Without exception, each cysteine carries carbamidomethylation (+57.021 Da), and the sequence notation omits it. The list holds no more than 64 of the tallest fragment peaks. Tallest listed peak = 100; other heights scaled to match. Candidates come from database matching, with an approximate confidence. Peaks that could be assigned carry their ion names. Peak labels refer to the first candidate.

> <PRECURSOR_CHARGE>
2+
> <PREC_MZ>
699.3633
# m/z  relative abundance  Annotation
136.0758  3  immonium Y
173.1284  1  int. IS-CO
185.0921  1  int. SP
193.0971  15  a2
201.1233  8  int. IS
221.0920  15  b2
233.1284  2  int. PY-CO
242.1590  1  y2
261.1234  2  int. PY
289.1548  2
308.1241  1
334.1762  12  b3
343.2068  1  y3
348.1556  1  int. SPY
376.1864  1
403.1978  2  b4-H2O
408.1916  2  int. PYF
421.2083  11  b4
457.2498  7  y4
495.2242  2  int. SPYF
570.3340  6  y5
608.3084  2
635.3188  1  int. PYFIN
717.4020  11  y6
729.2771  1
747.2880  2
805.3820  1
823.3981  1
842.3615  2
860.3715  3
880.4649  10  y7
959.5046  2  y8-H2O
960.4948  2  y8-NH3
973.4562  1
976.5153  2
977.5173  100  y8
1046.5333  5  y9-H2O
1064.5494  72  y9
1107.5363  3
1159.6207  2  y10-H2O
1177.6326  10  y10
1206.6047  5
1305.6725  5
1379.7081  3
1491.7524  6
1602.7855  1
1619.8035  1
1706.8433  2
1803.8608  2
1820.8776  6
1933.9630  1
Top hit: GYISPYFINTSK(+8) (99%)
Modified residues: a heavy SILAC label on K12
Calculated monoisotopic mass: 1396.7118 Da
Error: +0.2 ppm
Intensity explained: 85%
Backbone bonds with an ion: 9 of 11
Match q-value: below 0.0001
Source protein: 60 kDa heat shock protein, mitochondrial (HSPD1, P10809)
Order not shown by the fragments: G1-Y2, S11-K12

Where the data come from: Sample species: Homo sapiens. Sample conditions: strain: Jurkat T cells with heavy-labelled Raji B cells; material: PD-1-OST affinity-purified complexes from cell lysate; extract: Strep-Tactin affinity purification. Proteins were proteolysed with trypsin. Spectra from Orbitrap Fusion Lumos. The software merged each recognised isotope cluster into one peak at charge 1.